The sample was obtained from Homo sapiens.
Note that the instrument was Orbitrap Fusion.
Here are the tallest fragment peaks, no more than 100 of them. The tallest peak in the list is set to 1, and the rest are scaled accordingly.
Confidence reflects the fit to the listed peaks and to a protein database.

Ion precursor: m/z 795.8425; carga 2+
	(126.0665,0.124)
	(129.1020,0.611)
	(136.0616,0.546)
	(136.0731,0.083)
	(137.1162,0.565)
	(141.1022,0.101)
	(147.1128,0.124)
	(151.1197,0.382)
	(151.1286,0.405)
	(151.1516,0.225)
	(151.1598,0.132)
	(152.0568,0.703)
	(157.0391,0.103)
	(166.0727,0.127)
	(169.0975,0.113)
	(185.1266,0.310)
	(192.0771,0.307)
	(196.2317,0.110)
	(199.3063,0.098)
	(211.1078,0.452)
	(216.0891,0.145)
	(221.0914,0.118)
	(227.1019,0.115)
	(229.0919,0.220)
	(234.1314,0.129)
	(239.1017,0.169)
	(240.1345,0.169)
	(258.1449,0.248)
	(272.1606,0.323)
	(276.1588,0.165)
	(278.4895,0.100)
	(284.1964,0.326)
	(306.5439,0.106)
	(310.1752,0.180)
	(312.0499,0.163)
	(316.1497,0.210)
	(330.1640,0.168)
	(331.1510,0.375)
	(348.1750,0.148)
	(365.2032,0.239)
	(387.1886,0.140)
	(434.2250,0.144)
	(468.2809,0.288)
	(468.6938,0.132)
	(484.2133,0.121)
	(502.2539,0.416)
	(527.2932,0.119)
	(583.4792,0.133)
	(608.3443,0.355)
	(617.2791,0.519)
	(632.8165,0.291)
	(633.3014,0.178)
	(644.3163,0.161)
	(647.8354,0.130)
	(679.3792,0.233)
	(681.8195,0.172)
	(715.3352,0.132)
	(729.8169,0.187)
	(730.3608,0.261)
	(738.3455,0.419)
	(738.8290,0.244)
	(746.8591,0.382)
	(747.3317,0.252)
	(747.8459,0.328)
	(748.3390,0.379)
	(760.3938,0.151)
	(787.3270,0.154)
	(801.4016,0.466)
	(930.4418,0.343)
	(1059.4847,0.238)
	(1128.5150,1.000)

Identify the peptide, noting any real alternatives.
#1 NNK[Label:13C(6)15N(2)]S[Phospho]EEAIDTESR[Label:13C(6)15N(4)] - very high

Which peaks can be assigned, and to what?
185.1266 (y1+); 229.0919 (b2+); 272.1606 (y2+); 330.1640 (int IDT); 348.1750 (b3-NH3+); 365.2032 (b3+); 434.2250 (b4-H3PO4+); 502.2539 (y4+); 617.2791 (y5+); 632.8165 (y11-H3PO4++); 729.8169 (y12-H2O++); 730.3608 (y6+); 738.8290 (y12++); 746.8591 (precursor-H3PO4++); 787.3270 (precursor-NH3++); 801.4016 (y7+); 930.4418 (y8+); 1059.4847 (y9+); 1128.5150 (y10-H3PO4+)

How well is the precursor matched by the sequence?
Calc. m/z 795.8417, error +1.0 ppm.

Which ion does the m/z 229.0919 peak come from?
The ion at m/z 229.0919 is b2+, corresponding to the first 2 residues (NN), charge 1+.